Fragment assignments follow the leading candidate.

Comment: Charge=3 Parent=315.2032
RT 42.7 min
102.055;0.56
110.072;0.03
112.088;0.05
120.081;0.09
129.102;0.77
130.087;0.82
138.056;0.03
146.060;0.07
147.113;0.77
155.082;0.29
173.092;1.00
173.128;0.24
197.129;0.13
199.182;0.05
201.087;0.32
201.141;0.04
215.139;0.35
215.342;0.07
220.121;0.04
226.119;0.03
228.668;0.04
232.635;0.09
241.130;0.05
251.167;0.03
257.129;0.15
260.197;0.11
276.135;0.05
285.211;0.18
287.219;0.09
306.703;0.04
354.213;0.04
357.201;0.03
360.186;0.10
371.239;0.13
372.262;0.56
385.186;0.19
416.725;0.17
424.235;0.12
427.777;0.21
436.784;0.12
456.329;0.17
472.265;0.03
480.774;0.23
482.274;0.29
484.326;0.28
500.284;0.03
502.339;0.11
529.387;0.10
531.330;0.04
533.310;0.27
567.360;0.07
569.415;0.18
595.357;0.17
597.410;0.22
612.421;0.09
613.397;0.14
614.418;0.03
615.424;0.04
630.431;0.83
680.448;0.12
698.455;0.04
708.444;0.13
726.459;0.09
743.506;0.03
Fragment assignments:
147.113: y1 +K
260.197: y2 +I
529.387: y4 +RL
630.431: y5 +T
743.506: y6 +I
372.262: y6++
436.784: y7++ +E
201.087: b2 +AE
129.102: y1-H2O
130.087: y1-NH3
612.421: y5-H2O
613.397: y5-NH3
427.777: y7-H2O++
173.092: a2
197.129: internal-IT-H2O
215.139: internal-IT
371.239: internal-ITR
484.326: internal-ITRL
500.284: internal-EITR
102.055: immonium E
112.088: immonium R-NH3
Leading candidate: AEITRLIK (confidence 99%)
PTMs: none | Chemical formula: C42H78N12O12 | Calculated mass: 942.5862 Da | Precursor error: +1.6 ppm | Intensity explained: 62% | Cleavages seen: 6 of 7 | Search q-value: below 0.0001 | Precursor neutral mass: 942.588 Da | Residues the ladder does not order: R5-L6

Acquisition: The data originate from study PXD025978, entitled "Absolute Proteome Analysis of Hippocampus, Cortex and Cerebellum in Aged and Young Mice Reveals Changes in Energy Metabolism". The specimen is from Mus musculus. Experimental condition: strain: C57BL/10J; extract: SDS lysate, MED FASP LysC and trypsin digest. The proteins had been digested by trypsin. Instrument and fragmentation method: Q Exactive HF, HCD.